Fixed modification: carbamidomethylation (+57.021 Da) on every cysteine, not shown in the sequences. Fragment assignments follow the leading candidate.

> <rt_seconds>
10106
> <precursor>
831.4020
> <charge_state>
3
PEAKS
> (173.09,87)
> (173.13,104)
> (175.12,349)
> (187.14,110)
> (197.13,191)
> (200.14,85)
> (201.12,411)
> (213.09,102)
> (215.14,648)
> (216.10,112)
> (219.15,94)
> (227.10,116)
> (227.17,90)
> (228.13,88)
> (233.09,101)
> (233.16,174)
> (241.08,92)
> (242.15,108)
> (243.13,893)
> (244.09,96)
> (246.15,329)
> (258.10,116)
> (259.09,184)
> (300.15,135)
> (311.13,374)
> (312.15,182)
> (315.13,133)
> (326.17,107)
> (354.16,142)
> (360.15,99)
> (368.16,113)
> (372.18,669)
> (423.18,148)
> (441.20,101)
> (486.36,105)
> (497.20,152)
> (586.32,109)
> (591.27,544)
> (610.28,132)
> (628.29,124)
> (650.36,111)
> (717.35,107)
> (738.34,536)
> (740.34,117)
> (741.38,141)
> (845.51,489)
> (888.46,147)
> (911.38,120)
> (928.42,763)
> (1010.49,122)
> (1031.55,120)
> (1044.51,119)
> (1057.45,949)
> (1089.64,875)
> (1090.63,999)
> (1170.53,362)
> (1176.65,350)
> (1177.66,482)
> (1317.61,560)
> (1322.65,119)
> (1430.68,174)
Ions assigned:
* 175.12 = y_1
* 246.15 = y_2
* 591.27 = y_5
* 738.34 = y_6
* 928.42 = y_7
* 1057.45 = y_8
* 1170.53 = y_9
* 1317.61 = y_10
* 1430.68 = y_11
* 628.29 = b_6
* 741.38 = b_7
* 1322.65 = b_12
* 911.38 = y_7-17
* 311.13 = b_3-18
* 368.16 = b_4-18
* 497.20 = b_5-18
* 610.28 = b_6-18
* 173.09 = a_2
* 300.15 = internal GEI
* 315.13 = internal QGE
Possible identities:
- EAQGEILYSALFLEW(+3.99)FSEEAR - 0.90
Modifications: oxidation to kynurenine on W15; Mass error: -2.6 ppm; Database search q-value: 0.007; Protein match: Succinate-semialdehyde dehydrogenase, mitochondrial (Aldh5a1, Q8BWF0); Order not fixed by the main ion series: E1-I6, Y8-A10, S17-E19

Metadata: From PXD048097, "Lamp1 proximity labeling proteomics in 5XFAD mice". Organism of origin: Mus musculus. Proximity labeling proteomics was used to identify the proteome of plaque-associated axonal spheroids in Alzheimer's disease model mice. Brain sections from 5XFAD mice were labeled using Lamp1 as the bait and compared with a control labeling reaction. Sample details: treatment: proximity labeling with Lamp1 bait. The proteins were cleaved with trypsin. The peptide ions were fragmented by HCD; the mass spectrometer was Q Exactive.